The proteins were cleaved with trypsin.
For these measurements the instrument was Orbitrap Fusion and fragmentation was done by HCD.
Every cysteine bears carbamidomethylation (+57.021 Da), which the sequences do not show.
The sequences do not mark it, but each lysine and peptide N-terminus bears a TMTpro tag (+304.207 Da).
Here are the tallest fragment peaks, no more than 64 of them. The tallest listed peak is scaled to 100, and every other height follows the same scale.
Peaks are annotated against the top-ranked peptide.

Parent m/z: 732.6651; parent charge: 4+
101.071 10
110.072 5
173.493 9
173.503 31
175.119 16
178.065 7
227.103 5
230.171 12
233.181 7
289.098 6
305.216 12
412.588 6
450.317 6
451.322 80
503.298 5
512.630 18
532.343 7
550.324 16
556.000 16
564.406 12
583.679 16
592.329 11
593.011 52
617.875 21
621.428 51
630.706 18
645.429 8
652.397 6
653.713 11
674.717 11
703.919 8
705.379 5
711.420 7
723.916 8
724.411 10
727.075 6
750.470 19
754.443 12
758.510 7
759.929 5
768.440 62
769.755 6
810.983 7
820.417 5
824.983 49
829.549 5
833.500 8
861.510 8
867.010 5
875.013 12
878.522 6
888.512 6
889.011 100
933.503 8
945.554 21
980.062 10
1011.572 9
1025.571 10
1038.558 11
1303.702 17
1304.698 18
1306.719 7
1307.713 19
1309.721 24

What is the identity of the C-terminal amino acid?
Lysine, K.

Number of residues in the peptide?
It contains 17 residues.

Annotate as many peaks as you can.
Q immonium (101.071), internal PE (227.103), internal CQ (289.098), intact tag (305.216), y(1) (451.322), b(8)^3+ (512.630), b(9)^3+ (550.324), y(2) (564.406), b(10)^3+ (593.011), b(5)^2+ (617.875), y(3) (621.428), b(11)^3+ (630.706), b(7)^2+ (703.919), y(4) (750.470), b(8)-NH3^2+ (759.929), b(8)^2+ (768.440), b(14)^3+ (769.755), b(9)^2+ (824.983), y(5)-NH3 (861.510), y(5) (878.522), b(10)^2+ (889.011), b(11)^2+ (945.554), b(12)^2+ (1025.571), y(6) (1038.558)

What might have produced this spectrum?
{"RKPEDATELQLCQEGIK": "firm"}

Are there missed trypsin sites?
Missed sites: 1, after R1.

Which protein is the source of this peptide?
HEAT repeat-containing protein 5A (Heatr5a, Q5PRF0), residues 1908 to 1924.

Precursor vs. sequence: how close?
The theoretical m/z is 732.6665, which gives an error of -1.9 ppm.